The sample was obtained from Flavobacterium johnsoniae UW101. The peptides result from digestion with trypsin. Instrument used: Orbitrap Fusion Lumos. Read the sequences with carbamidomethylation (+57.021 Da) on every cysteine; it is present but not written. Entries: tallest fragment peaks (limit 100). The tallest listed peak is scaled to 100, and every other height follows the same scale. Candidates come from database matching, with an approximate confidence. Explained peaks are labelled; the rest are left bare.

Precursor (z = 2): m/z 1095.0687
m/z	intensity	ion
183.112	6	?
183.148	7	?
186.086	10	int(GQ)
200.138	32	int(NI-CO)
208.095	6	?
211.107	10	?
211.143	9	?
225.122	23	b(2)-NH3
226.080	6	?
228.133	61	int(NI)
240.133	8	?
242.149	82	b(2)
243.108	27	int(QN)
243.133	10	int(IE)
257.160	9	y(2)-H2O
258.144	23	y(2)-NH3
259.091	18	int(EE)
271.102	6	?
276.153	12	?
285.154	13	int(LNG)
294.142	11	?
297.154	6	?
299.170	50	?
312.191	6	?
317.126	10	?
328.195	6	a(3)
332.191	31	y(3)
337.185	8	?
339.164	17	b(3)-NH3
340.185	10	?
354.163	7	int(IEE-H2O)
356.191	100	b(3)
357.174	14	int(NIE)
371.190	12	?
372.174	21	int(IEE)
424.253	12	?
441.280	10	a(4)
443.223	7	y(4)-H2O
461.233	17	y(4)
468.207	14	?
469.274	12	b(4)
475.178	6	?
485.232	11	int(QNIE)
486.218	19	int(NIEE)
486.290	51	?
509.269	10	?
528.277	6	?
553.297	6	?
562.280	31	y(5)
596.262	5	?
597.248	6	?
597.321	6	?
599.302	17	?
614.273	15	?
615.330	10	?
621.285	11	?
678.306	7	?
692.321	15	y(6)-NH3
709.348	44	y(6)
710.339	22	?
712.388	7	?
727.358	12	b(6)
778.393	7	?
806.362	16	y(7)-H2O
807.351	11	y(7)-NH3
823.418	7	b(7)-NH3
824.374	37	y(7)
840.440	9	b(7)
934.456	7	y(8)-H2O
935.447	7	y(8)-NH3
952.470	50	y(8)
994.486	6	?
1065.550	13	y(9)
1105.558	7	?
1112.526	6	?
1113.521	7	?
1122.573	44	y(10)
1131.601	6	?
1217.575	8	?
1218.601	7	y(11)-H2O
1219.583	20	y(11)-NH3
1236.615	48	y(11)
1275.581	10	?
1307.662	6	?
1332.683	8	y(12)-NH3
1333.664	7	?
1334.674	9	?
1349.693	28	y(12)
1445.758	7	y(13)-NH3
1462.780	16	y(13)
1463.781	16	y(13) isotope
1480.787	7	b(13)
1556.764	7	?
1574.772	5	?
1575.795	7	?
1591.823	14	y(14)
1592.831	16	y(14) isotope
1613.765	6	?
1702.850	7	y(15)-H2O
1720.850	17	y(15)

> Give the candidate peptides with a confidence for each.
IQNIEELLNGIKDFTEGQK (99%)

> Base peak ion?
m/z 356.191 is labelled b(3), which refers to the first 3 residues (IQN), charge 1+.

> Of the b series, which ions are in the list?
b2, b3, b4, b6, b7 and b13.

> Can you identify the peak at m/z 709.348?
Assignment for m/z 709.348: y(6), i.e. the last 6 residues (FTEGQK), charge 1+.

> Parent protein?
DNA 3'-5' helicase (Fjoh_2924, A5FFS5), residues 513 to 531.